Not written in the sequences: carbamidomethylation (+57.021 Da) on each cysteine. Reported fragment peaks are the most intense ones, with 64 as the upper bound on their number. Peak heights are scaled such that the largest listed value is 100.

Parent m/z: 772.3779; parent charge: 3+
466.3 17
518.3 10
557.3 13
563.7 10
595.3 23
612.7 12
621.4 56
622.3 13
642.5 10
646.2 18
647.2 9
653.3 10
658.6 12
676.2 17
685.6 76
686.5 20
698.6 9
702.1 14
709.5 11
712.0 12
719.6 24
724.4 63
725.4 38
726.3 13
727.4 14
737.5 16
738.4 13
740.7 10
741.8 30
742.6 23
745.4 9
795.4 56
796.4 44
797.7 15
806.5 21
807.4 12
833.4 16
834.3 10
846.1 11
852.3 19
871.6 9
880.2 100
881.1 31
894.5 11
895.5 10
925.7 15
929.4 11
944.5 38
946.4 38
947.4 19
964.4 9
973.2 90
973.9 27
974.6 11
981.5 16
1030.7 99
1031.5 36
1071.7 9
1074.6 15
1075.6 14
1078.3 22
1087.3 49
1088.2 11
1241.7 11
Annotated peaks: y3 466.3, y4 595.3, y5 724.4, y6 795.4, y7 894.5, y8 981.5, y10 1241.7, y10^2 621.4, y11^2 685.6, y12^2 741.8, y13^2 806.5, y14^2 880.2, y15^2 944.5, y16^2 973.2, y17^2 1030.7, y18^2 1087.3, b6 557.3, b8 833.4, b9 946.4, b10 1074.6, b17^2 925.7, y5 iso1 725.4, b8 iso1 834.3, b9 iso1 947.4
Peptide candidates:
* AALDGEFEIKPYSVAEEYQR, probability 99%
Monoisotopic mass: 2314.1117 Da
Error: +0.1 ppm
Share of listed intensity explained: 60%
Cleavages seen: 15 of 19
Measured neutral mass: 2314.112 Da
Order not shown by the fragments: P11-Y12, Y18-R20

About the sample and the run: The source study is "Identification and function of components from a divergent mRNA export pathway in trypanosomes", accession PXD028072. Species sampled: Trypanosoma cruzi Dm28c. Affinity-purified proteins were run into 4–12% NuPAGE gel, silver-stained, excised and digested in-gel with trypsin; peptides were analysed by nano LC-MS/MS on C18 with an Orbitrap (data-dependent CID). enzyme=trypsin. Run on LTQ Orbitrap XL ETD. Fragment tolerance: 0.5 m/z.